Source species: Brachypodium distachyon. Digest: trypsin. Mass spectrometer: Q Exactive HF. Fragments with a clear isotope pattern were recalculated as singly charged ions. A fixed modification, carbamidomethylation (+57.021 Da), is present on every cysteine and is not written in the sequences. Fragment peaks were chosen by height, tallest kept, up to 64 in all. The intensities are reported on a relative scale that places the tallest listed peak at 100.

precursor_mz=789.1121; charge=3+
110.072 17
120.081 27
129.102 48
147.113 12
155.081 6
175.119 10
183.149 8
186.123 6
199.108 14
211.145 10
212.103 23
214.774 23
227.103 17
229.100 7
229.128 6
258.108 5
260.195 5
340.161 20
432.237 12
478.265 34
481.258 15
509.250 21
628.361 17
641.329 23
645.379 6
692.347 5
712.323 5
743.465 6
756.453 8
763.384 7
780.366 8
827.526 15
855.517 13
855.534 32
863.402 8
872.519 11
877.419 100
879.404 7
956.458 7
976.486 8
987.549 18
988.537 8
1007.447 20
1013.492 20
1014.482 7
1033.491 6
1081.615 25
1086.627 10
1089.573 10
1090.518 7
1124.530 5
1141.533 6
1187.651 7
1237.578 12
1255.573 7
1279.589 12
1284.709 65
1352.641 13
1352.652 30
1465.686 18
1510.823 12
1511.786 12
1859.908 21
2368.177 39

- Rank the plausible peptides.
  1) RFQPVKVPEPTVDETIQILR [firm, 99%]

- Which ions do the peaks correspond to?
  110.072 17 ?
120.081 27 imm. F
129.102 48 ?
147.113 12 ?
155.081 6 ?
175.119 10 y1+
183.149 8 ?
186.123 6 ?
199.108 14 ?
211.145 10 ?
212.103 23 ?
214.774 23 ?
227.103 17 ?
229.100 7 ?
229.128 6 ?
258.108 5 ?
260.195 5 ?
340.161 20 ?
432.237 12 b3+
478.265 34 ?
481.258 15 ?
509.250 21 ?
628.361 17 b5+
641.329 23 ?
645.379 6 ?
692.347 5 ?
712.323 5 ?
743.465 6 y6+
756.453 8 b6+
763.384 7 ?
780.366 8 ?
827.526 15 a7+
855.517 13 b7+
855.534 32 ?
863.402 8 ?
872.519 11 y7+
877.419 100 ?
879.404 7 ?
956.458 7 ?
976.486 8 ?
987.549 18 y8+
988.537 8 ?
1007.447 20 ?
1013.492 20 ?
1014.482 7 ?
1033.491 6 ?
1081.615 25 b9+
1086.627 10 y9+
1089.573 10 ?
1090.518 7 ?
1124.530 5 ?
1141.533 6 ?
1187.651 7 y10+
1237.578 12 ?
1255.573 7 ?
1279.589 12 ?
1284.709 65 y11+
1352.641 13 ?
1352.652 30 ?
1465.686 18 ?
1510.823 12 y13+
1511.786 12 ?
1859.908 21 ?
2368.177 39 ?

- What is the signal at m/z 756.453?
  Assignment for m/z 756.453: b6+, i.e. the first 6 residues (RFQPVK), charge 1+.

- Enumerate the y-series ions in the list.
  y1, y6, y7, y8, y9, y10, y11 and y13.

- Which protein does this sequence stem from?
  Clp R domain-containing protein (LOC100833605, A0A0Q3JMQ4), residues 424 to 443; number of other genes with the same peptide: 1.

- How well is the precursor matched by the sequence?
  From the calculated m/z, 789.1128, an error of -0.9 ppm follows.